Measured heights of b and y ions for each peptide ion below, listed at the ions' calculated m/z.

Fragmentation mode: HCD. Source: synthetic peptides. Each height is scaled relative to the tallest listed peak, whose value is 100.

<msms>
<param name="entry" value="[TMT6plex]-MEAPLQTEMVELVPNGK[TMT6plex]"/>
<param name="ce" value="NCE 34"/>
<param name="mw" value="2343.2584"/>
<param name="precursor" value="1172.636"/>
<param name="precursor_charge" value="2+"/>
<mz_array>361.211 376.276 433.297 490.253 547.340 561.290 644.393 658.343 743.461 771.427 856.545 899.486 985.588 1000.534 1084.656 1129.576 1215.697 1260.617 1344.740 1359.685 1445.787 1488.728 1573.846 1601.812 1700.880 1783.983</mz_array>
<intensity_array>7 4 7 22 2 30 100 3 12 7 6 10 6 3 3 6 3 6 2 5 3 7 2 6 7 2</intensity_array>
<ann>"b(1)" "y(1)" "y(2)" "b(2)" "y(3)" "b(3)" "y(4)" "b(4)" "y(5)" "b(5)" "y(6)" "b(6)" "y(7)" "b(7)" "y(8)" "b(8)" "y(9)" "b(9)" "y(10)" "b(10)" "y(11)" "b(11)" "y(12)" "b(12)" "b(13)" "y(14)"</ann>
</msms>

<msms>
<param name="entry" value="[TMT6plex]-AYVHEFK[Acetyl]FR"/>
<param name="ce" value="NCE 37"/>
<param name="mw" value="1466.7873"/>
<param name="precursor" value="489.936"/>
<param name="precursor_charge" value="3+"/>
<mz_array>175.119 301.207 322.187 350.703 415.224 453.235 464.271 492.293 563.339 639.361 700.398 768.404 905.463</mz_array>
<intensity_array>18 39 11 17 8 3 96 18 100 43 3 39 7</intensity_array>
<ann>"y(1)" "b(1)" "y(2)" "b(4)++" "b(5)++" "y(6)++" "b(2)" "y(3)" "b(3)" "y(4)" "b(4)" "y(5)" "y(6)"</ann>
</msms>

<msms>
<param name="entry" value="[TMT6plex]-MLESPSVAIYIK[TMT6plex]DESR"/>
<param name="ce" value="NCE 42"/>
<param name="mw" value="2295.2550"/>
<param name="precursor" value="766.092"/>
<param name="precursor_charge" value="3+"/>
<mz_array>175.119 262.151 361.211 391.194 474.295 506.221 570.317 603.337 662.377 690.369 803.954 847.470 863.478 874.454 953.542 973.523 976.562 1044.560 1061.579 1139.626 1323.747</mz_array>
<intensity_array>62 100 91 91 48 13 12 82 25 99 21 20 17 47 11 25 16 29 9 25 26</intensity_array>
<ann>"y(1)" "y(2)" "b(1)" "y(3)" "b(2)" "y(4)" "y(7)++" "b(3)" "y(9)++" "b(4)" "y(12)++" "y(13)++" "y(5)" "b(6)" "b(13)++" "b(7)" "y(6)" "b(8)" "b(15)++" "y(7)" "y(9)"</ann>
</msms>

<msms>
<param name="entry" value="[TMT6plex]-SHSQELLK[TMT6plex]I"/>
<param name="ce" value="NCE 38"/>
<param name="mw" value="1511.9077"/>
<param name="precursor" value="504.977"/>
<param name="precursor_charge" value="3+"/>
<mz_array>132.102 227.634 271.150 317.202 335.180 399.701 454.261 456.243 489.360 541.293 602.444 669.352 715.528 798.394 844.570 911.478</mz_array>
<intensity_array>2 15 13 11 43 100 38 16 74 23 60 8 22 13 12 4</intensity_array>
<ann>"y(1)" "b(2)++" "b(3)++" "b(1)" "b(4)++" "b(5)++" "b(2)" "b(6)++" "y(2)" "b(3)" "y(3)" "b(4)" "y(4)" "b(5)" "y(5)" "b(6)"</ann>
</msms>

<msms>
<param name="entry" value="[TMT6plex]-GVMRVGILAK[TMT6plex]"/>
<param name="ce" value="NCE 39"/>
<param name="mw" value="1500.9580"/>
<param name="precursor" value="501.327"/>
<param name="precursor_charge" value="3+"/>
<mz_array>280.702 287.192 337.204 376.276 386.260 386.739 415.249 447.313 471.791 493.340 517.301 528.333 558.860 560.397 563.852 608.394 730.502 829.571 942.576 1055.660</mz_array>
<intensity_array>4 7 33 49 31 1 9 100 9 3 19 12 6 73 9 6 24 12 1 1</intensity_array>
<ann>"y(3)++" "b(1)" "b(4)++" "y(1)" "b(2)" "b(5)++" "b(6)++" "y(2)" "b(7)++" "y(7)++" "b(3)" "b(8)++" "y(8)++" "y(3)" "b(9)++" "y(9)++" "y(5)" "y(6)" "b(7)" "b(8)"</ann>
</msms>

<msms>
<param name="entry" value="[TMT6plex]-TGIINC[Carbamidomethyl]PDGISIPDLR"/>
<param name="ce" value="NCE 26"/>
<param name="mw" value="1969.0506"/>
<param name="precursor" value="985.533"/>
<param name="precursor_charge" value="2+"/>
<mz_array>175.119 288.203 331.218 388.239 500.283 501.323 613.367 614.407 700.399 728.450 870.504 888.481 985.531 1082.584 1100.561 1242.615 1270.666 1356.658 1357.698 1469.742 1470.782 1582.826 1639.847 1682.862</mz_array>
<intensity_array>1 4 1 1 1 1 1 1 1 1 2 1 100 1 2 1 1 1 1 1 1 1 1 1</intensity_array>
<ann>"y(1)" "y(2)" "b(1)" "b(2)" "y(4)" "b(3)" "y(5)" "b(4)" "y(6)" "b(5)" "y(8)" "b(6)" "y(9)" "y(10)" "b(8)" "y(11)" "b(10)" "y(12)" "b(11)" "y(13)" "b(12)" "y(14)" "y(15)" "b(14)"</ann>
</msms>

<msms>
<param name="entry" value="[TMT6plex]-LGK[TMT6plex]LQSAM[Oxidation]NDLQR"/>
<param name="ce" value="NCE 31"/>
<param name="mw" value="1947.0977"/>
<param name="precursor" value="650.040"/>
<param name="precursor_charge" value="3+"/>
<mz_array>175.119 416.262 499.842 766.929 887.500</mz_array>
<intensity_array>50 100 50 100 25</intensity_array>
<ann>"y(1)" "y(3)" "b(5)++" "b(10)++" "b(12)++"</ann>
</msms>

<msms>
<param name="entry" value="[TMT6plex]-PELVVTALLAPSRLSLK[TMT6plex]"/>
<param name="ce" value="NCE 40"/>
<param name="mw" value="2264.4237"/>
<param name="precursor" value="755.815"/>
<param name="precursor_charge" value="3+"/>
<mz_array>327.223 376.276 423.292 456.266 489.360 515.335 550.853 569.350 576.392 607.395 663.937 668.418 689.476 699.456 749.980 767.486 788.985 799.514 849.048 868.534 889.043 905.590 932.609 939.571 945.585 970.111 1029.662 1052.655 1100.699 1165.739 1213.783 1236.776 1326.867 1397.904 1498.952 1598.020 1697.089 1810.173</mz_array>
<intensity_array>1 52 4 93 19 22 12 79 37 10 9 100 33 10 25 61 12 34 28 37 6 24 3 60 9 10 58 51 45 19 40 12 24 25 37 33 12 3</intensity_array>
<ann>"b(1)" "y(1)" "y(5)++" "b(2)" "y(2)" "y(7)++" "y(8)++" "b(3)" "y(3)" "y(9)++" "y(10)++" "b(4)" "y(4)" "y(11)++" "y(12)++" "b(5)" "b(13)++" "y(13)++" "y(14)++" "b(6)" "b(15)++" "y(15)++" "y(6)" "b(7)" "b(16)++" "y(16)++" "y(7)" "b(8)" "y(8)" "b(9)" "y(9)" "b(10)" "y(10)" "y(11)" "y(12)" "y(13)" "y(14)" "y(15)"</ann>
</msms>

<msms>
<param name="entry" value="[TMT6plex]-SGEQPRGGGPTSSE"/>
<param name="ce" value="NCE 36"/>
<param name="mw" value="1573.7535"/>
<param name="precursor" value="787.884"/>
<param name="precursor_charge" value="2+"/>
<mz_array>148.060 235.092 317.202 322.124 374.224 471.254 499.764 503.266 520.225 528.275 576.802 577.246 627.325 631.325 670.841 714.357 847.390 884.479 944.443 1072.502 1201.544 1253.644 1258.566</mz_array>
<intensity_array>8 11 27 3 15 3 6 100 7 8 5 4 17 54 20 23 3 4 24 58 3 3 19</intensity_array>
<ann>"y(1)" "y(2)" "b(1)" "y(3)" "b(2)" "b(7)++" "b(8)++" "b(3)" "y(5)" "b(9)++" "b(10)++" "y(6)" "b(11)++" "b(4)" "b(12)++" "b(13)++" "y(9)" "b(6)" "y(10)" "y(11)" "y(12)" "b(11)" "y(13)"</ann>
</msms>

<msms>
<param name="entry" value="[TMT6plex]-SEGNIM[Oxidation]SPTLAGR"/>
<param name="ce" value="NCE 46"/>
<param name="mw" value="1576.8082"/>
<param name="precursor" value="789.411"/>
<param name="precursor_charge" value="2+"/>
<mz_array>175.119 232.140 303.178 317.202 416.262 446.245 503.266 517.309 614.362 617.309 701.394 730.393 877.429 964.461</mz_array>
<intensity_array>41 12 13 32 18 30 27 4 42 100 15 33 2 1</intensity_array>
<ann>"y(1)" "y(2)" "y(3)" "b(1)" "y(4)" "b(2)" "b(3)" "y(5)" "y(6)" "b(4)" "y(7)" "b(5)" "b(6)" "b(7)"</ann>
</msms>

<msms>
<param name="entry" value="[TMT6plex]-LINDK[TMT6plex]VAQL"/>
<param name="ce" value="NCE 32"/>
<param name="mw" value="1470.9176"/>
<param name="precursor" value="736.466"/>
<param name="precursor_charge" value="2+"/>
<mz_array>260.160 343.254 456.338 521.837 570.381 571.371 606.889 670.919 685.408 787.524 902.551 1016.594 1042.666 1129.678 1141.734 1212.772</mz_array>
<intensity_array>2 38 22 26 7 58 76 100 54 41 6 18 3 20 3 3</intensity_array>
<ann>"y(2)" "b(1)" "b(2)" "b(5)++" "b(3)" "b(6)++" "b(7)++" "b(8)++" "b(4)" "y(5)" "y(6)" "y(7)" "b(5)" "y(8)" "b(6)" "b(7)"</ann>
</msms>